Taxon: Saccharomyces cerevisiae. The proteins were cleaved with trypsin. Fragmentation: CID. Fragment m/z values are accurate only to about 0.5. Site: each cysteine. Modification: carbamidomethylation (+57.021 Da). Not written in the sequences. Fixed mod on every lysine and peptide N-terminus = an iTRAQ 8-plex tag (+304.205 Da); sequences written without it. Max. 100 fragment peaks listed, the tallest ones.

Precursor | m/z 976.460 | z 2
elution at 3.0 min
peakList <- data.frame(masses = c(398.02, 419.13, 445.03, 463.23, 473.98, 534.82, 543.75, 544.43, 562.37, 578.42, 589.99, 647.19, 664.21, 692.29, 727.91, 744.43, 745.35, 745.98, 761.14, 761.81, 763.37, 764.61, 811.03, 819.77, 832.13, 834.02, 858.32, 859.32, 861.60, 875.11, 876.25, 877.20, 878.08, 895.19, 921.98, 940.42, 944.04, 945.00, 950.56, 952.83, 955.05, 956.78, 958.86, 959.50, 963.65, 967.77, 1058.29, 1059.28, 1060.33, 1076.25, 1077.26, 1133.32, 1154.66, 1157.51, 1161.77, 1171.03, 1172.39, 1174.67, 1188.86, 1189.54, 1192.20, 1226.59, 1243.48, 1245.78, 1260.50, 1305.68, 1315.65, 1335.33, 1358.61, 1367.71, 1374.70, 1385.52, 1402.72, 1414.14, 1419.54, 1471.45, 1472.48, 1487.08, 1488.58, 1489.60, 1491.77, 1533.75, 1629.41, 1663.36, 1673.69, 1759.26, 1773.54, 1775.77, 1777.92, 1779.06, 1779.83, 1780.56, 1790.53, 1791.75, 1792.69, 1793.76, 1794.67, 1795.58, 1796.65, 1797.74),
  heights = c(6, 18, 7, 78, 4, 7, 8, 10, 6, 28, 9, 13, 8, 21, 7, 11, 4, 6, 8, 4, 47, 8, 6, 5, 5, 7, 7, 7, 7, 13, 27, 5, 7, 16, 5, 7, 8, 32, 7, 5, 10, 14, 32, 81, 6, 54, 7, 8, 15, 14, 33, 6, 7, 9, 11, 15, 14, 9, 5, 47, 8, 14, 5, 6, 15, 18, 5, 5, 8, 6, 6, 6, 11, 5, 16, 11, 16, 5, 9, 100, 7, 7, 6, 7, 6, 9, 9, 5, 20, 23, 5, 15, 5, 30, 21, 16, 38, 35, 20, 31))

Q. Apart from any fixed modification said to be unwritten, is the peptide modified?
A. The answer is no.

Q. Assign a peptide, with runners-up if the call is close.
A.
1. NNNNNNSIANDSNSR (confidence 99%)

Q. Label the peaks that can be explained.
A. b1 419.13, y4 463.23, y5 578.42, b3 647.19, y6 692.29, b4-NH3 744.43, b4 761.14, y7 763.37, y8-NH3 859.32, y8 876.25, y8 isotope 877.20, parent-H2O^2+ 967.77, b7 1076.25, y10 1077.26, b8-NH3 1172.39, b8 1189.54, b9-NH3 1243.48, b9 1260.50, y12 1305.68, b10 1374.70, y13 1419.54, b11 1489.60, y14 1533.75, b13-NH3 1673.69, b14 1777.92, b14 isotope 1779.06

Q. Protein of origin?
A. DNA-binding protein REB1 (REB1, P21538), residues 180 to 194.

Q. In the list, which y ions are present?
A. y4, y5, y6, y7, y8, y10, y12, y13 and y14.

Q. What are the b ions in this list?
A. b1, b3, b4, b7, b8, b9, b10, b11 and b14.

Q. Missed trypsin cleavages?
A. No missed cleavages.